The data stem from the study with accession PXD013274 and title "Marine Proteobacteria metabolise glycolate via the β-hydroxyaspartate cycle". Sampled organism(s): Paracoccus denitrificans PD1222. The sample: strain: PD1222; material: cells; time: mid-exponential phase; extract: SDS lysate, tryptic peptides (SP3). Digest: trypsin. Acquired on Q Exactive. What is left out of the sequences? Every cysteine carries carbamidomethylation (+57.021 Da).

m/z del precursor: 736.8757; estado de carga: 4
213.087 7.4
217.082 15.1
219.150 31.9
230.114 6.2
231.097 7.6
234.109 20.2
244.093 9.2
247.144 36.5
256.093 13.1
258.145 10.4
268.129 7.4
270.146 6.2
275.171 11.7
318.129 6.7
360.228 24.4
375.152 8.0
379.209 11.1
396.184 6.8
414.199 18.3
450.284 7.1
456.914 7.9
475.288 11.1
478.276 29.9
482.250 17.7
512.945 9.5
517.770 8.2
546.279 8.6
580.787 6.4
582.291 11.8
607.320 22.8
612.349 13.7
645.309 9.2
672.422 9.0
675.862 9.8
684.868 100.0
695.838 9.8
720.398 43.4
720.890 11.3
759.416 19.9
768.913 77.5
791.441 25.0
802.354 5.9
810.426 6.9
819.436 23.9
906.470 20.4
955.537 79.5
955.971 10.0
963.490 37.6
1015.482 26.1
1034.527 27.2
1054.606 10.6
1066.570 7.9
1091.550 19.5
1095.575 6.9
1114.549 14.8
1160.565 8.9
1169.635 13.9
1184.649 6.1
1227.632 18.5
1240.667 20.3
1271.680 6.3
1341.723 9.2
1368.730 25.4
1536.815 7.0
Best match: GIAHVELADGAGSETPAPSTQPVFHTVQK
Assignment confidence: 0.99
Formula: C129H202N36O43 | Theoretical neutral mass: 2943.4726 Da | Share of listed intensity explained: 80% | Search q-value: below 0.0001 | Source protein: Potassium binding protein Kbp (Pden_2004, A1B3K2) | Order taken from the database: G1-H4, S13-E14, P16-A17, T20-Q21, P22-V23, T26-V27, Q28-K29
Peak labels:
int. ET-H2O 213.09
int. SE 217.08
int. VF-CO 219.15
int. TQ 230.11
int. ET 231.10
int. ADG 244.09
int. VF 247.14
y2-NH3 258.15
int. TPA 270.15
y2 275.17
int. SET 318.13
int. GSET 375.15
b4 379.21
int. PSTQ 414.20
a5 450.28
y12 3+ 456.91
y4 475.29
b5 478.28
b10 2+ 482.25
y14 3+ 512.95
b11 2+ 517.77
b12 2+ 546.28
b13-H2O 2+ 580.79
int. PAPSTQ 582.29
b6 607.32
y5 612.35
b14-H2O 2+ 645.31
y12-H2O 2+ 675.86
y12 2+ 684.87
b15-H2O 2+ 695.84
b7 720.40
y6 759.42
y14 2+ 768.91
b8 791.44
y15-H2O 2+ 810.43
y15 2+ 819.44
b9 906.47
y8 955.54
b10 963.49
b11 1034.53
y9-NH3 1066.57
b12 1091.55
b13-H2O 1160.57
y10 1184.65
y11 1271.68
y12 1368.73
y14 1536.82